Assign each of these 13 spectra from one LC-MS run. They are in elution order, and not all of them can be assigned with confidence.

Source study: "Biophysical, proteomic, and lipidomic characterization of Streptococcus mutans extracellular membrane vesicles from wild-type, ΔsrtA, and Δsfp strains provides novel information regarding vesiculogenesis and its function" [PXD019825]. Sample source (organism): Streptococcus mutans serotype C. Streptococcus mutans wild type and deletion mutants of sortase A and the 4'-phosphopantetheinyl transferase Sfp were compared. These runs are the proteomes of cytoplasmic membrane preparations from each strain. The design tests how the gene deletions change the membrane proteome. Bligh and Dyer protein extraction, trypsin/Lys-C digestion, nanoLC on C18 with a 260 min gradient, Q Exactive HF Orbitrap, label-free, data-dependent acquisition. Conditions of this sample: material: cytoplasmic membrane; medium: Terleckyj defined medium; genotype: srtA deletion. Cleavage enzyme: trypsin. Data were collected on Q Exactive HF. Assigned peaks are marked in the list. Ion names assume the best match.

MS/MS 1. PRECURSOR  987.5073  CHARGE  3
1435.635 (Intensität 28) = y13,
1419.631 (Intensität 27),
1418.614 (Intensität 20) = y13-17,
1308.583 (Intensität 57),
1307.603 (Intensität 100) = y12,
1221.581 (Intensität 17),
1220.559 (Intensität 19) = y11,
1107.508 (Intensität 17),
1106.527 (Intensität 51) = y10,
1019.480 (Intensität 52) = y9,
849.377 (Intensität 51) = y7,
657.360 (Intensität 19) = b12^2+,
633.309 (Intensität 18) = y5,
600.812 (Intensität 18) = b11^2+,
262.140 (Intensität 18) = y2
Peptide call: AKDLGTQKEQTIVIQSNSGLTDEEIDK
Confidence: 90%

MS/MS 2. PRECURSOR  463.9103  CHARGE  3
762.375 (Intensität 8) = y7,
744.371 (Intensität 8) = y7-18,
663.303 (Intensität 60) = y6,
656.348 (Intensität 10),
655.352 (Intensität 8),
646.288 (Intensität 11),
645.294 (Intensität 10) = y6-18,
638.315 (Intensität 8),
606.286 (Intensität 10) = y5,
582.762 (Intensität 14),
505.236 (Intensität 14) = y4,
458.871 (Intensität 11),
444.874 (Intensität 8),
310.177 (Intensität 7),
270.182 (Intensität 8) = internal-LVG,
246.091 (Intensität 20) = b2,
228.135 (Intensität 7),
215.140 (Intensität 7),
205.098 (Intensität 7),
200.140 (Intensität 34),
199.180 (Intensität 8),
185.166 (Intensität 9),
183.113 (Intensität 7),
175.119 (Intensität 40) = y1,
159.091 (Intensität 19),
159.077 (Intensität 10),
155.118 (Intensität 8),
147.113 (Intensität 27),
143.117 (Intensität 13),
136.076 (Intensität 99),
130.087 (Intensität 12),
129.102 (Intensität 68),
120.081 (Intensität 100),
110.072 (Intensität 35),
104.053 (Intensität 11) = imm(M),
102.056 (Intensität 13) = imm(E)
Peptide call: MNLVGIVGTNSER
Confidence: 99%

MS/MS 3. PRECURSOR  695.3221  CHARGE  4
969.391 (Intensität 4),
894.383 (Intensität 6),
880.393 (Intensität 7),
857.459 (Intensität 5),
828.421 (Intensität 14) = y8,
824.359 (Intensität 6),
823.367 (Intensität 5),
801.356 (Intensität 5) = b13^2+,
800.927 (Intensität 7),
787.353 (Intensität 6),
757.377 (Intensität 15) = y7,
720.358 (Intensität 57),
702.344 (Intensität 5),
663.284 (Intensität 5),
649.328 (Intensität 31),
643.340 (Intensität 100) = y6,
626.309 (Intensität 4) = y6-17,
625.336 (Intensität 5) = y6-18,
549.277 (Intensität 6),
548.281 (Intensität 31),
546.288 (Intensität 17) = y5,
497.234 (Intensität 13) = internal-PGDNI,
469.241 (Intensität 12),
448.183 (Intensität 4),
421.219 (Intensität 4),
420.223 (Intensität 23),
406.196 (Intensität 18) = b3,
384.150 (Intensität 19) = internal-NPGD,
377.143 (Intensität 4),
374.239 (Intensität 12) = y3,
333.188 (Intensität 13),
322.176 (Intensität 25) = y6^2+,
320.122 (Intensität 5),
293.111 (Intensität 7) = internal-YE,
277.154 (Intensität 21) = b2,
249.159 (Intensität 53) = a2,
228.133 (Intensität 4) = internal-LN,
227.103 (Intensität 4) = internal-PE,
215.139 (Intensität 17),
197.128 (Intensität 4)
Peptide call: LYELNPEHM[+15.9949]THGYWYANPGDNIK
Confidence: 90%

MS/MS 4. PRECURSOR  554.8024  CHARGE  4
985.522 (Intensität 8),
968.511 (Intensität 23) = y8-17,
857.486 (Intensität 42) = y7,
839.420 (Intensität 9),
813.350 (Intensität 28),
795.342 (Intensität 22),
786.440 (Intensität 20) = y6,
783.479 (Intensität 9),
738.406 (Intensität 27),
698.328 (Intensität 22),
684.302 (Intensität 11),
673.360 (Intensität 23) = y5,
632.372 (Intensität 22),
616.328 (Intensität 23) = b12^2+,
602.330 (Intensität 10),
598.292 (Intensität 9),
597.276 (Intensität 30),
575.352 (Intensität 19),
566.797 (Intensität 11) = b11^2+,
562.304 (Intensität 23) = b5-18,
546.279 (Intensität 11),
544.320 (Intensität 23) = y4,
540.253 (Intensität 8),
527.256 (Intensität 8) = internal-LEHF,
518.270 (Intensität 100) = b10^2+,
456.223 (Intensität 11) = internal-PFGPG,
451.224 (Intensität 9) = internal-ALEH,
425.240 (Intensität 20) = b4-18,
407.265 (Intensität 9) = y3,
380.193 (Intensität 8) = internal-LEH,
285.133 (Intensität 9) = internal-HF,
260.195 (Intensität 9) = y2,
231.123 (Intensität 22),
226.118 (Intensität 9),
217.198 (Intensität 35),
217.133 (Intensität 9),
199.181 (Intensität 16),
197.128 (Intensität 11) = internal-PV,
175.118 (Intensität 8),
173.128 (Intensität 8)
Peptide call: ADKKHPFGPGPVQALEHFLK
Confidence: 90%
Probable co-eluting peptide: KLGYIYLDTGAMYR (3+, m/z 555.29): y1 175.118, y4 540.253, b5 575.352, y5 597.276, y6 698.328, y7 813.350

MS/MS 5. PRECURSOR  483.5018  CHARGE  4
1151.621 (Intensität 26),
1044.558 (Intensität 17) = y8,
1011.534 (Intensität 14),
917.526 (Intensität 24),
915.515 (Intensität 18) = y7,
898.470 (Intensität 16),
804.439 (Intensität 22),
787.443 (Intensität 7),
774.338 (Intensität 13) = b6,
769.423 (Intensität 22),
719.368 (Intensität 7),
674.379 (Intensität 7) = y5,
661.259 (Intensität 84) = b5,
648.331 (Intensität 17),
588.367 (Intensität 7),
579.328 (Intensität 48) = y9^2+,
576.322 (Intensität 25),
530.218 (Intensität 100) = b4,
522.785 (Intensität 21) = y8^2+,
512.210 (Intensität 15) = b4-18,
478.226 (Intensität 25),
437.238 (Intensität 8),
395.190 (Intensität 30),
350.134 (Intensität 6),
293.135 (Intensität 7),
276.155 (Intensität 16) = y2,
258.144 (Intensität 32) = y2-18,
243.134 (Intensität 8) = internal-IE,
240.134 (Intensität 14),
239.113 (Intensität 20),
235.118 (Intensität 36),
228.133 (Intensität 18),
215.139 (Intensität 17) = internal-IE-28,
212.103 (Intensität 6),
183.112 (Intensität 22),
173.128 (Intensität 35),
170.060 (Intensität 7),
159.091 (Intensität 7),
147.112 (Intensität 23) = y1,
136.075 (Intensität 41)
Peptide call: EREDMIIEQIREIEK
Confidence: 99%
Probable co-eluting peptide: KGEYLGATVQVIPHITDALKEK (5+, m/z 482.87): b4 478.226, y5 588.367, b6 648.331, b7 719.368, y7 804.439, y8 917.526

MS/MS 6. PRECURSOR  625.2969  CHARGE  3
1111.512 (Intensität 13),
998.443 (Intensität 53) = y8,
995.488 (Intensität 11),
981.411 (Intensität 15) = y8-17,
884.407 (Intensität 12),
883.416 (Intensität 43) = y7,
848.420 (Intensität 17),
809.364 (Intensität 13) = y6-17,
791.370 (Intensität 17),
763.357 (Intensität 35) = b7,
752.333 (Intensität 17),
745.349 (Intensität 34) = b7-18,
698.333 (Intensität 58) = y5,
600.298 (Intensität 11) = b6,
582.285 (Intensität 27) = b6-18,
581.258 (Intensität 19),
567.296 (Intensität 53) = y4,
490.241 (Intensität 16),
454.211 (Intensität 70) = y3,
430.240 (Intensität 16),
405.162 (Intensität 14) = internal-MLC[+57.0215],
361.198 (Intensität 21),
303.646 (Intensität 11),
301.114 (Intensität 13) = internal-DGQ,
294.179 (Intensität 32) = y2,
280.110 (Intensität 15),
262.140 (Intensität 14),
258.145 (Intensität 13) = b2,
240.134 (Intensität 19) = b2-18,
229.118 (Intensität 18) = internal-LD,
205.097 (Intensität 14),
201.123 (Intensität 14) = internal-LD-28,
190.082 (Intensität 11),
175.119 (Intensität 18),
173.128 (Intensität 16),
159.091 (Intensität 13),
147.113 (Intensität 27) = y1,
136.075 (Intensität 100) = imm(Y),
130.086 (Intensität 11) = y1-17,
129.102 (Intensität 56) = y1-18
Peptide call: EKVDGAYLDGQMLC[+57.0215]FK
Confidence: 99%

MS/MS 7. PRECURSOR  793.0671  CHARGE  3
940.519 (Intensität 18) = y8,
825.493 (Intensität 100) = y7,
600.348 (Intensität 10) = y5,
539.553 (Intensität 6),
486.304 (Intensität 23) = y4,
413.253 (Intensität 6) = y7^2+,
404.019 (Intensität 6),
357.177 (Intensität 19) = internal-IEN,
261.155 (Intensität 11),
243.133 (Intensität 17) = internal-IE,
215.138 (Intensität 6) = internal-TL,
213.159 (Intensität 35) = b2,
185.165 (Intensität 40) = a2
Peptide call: LVIENLEDSYNFDPKNPTLR
Confidence: 90%

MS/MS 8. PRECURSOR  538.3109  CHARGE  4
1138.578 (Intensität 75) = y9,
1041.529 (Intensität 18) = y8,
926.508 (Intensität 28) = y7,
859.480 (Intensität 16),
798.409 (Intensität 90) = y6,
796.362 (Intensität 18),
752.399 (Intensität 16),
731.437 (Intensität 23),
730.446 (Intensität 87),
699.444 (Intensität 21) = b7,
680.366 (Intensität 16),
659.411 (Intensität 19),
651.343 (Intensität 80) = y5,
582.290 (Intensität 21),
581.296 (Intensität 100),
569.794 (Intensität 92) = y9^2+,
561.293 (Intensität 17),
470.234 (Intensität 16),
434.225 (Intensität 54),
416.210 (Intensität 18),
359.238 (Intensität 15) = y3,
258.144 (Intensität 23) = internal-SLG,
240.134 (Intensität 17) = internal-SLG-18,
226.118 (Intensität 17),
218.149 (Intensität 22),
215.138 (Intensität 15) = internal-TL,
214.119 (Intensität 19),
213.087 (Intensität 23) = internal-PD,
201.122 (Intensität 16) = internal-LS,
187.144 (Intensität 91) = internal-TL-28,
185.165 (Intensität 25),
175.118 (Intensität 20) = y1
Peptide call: VKTLSLGVTIPDKFYELAR
Confidence: 90%

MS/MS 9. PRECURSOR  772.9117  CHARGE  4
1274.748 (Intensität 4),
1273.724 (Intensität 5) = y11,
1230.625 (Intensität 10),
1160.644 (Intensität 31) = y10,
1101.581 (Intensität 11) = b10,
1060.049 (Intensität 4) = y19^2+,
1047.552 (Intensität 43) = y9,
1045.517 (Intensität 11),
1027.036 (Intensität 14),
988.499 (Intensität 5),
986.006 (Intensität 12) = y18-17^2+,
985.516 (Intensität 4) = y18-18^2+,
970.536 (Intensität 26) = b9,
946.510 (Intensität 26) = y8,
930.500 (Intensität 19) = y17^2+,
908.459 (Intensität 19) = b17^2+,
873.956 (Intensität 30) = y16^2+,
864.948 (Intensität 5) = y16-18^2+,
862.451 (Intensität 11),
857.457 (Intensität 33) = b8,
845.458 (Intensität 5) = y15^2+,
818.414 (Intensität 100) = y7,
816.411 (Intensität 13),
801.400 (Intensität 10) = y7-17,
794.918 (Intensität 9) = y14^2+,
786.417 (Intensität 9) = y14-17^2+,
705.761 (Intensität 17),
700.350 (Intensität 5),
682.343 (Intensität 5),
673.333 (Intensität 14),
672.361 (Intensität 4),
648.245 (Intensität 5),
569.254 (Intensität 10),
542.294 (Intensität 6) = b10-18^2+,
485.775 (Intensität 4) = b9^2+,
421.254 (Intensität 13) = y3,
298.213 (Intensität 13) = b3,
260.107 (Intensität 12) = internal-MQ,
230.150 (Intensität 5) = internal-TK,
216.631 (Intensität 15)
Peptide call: IALMKDGQIMQIGTGEEILTKPANDFVR
Confidence: 99%

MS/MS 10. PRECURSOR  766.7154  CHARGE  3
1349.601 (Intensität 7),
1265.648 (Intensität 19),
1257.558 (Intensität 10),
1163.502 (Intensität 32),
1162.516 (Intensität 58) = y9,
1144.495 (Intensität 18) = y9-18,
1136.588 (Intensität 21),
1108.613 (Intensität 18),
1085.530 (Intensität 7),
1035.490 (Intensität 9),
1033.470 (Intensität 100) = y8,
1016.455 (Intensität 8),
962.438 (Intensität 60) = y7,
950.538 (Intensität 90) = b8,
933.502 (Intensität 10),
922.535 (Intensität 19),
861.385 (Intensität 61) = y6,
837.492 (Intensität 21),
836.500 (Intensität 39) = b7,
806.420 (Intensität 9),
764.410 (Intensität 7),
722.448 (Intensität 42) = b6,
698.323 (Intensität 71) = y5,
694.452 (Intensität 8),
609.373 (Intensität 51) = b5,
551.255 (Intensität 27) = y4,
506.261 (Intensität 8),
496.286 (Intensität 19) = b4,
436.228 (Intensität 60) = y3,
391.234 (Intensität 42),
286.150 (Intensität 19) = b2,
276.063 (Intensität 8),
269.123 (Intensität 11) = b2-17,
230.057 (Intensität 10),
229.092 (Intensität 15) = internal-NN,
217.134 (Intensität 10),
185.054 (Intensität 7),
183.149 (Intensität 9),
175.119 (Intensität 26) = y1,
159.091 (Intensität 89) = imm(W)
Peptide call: ERPILINNWEATYFDFNR
Confidence: 99%

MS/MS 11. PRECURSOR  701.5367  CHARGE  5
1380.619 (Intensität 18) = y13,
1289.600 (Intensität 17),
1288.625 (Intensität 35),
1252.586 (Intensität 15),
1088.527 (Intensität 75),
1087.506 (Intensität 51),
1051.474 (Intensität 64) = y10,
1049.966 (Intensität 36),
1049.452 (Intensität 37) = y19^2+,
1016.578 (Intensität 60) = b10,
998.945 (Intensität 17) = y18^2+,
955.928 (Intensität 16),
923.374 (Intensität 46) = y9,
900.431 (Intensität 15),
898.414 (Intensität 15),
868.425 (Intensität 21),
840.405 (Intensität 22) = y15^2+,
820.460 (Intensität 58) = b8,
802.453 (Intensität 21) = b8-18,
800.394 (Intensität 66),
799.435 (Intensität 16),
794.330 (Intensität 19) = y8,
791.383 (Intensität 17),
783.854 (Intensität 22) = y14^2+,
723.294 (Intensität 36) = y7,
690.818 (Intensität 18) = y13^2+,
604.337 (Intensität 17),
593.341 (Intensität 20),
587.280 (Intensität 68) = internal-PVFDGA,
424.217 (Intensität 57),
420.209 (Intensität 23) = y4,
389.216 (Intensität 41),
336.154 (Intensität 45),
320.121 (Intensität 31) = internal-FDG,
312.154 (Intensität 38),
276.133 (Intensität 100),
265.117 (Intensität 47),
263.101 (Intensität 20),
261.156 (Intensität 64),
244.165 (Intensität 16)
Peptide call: NLGIHIATPVFDGATSDDLWETVKEAGMDSDAK
Confidence: 90%

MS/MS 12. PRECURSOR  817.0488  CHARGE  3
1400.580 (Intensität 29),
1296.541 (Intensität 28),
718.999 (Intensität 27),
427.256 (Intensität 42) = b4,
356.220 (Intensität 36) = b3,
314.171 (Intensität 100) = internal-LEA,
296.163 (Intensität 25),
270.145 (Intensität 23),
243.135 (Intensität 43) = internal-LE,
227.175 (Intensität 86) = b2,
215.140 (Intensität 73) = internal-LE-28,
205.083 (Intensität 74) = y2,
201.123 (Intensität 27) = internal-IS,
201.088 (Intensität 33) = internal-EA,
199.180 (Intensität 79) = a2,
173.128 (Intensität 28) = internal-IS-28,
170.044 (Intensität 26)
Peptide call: ILEAISYYFNNGARPDDFGTGE
Confidence: 60%
Could also be: other (40%)

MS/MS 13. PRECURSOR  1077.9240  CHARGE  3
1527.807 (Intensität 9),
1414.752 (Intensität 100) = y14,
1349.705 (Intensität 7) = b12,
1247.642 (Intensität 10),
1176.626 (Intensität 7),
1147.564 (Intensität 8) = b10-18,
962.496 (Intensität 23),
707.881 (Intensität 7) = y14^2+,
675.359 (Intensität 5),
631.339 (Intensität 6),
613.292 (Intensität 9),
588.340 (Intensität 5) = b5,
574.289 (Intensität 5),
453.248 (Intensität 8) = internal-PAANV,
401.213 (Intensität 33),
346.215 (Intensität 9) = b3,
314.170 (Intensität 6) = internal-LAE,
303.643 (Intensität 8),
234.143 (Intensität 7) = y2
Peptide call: VVFLENYNVSLAELIIPAANVSEQISLASK
Confidence: 60%
Could also be: other (40%)